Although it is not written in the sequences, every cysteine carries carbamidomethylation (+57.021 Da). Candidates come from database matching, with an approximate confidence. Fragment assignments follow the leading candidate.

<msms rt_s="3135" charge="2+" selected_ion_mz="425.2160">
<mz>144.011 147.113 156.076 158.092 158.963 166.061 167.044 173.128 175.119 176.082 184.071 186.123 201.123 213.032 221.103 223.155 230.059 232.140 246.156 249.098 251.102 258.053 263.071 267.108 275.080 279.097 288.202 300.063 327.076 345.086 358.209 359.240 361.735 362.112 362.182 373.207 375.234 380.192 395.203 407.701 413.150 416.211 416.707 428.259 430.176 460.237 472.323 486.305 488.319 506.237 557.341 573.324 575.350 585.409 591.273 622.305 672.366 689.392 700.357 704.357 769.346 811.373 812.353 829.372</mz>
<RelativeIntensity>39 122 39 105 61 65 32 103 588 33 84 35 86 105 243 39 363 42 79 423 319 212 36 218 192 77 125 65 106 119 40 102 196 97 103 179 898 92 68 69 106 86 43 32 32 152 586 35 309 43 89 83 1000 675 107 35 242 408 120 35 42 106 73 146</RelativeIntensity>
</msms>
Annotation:
y(1)+ +R 175.12
y(2)+ +L 288.20
y(3)+ +S 375.23
y(4)+ +L 488.32
y(5)+ +S 575.35
y(6)+ +N 689.39
b(2)+ +CN 275.08
b(3)+ +S 362.11
y(1)-NH3+ 158.09
y(3)-NH3+ 358.21
y(5)-H2O+ 557.34
y(6)-NH3+ 672.37
b(2)-NH3+ 258.05
b(3)-NH3+ 345.09
precursor-H2O++ 416.21
internal SL-CO 173.13
internal SL 201.12
Proposed sequence: CNSLSLR
ID confidence: 0.99
Error: +0.0 ppm | Matched intensity: 44% | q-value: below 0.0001 | Protein: Uncharacterized protein (B9G79_05660, A0A1Z3N6I4) | Protein's organism: Bdellovibrio bacteriovorus | Measured neutral mass: 848.417 Da | Residues whose order the peaks leave open: none

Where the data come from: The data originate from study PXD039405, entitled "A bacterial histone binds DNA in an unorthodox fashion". Recorded for this sample: organism: Bdellovibrio bacteriovorus; material: cells; extract: whole cell extract; method: Q Exactive, HCD, 120 min gradient. Proteolytic enzyme: trypsin. Fragmentation used: HCD.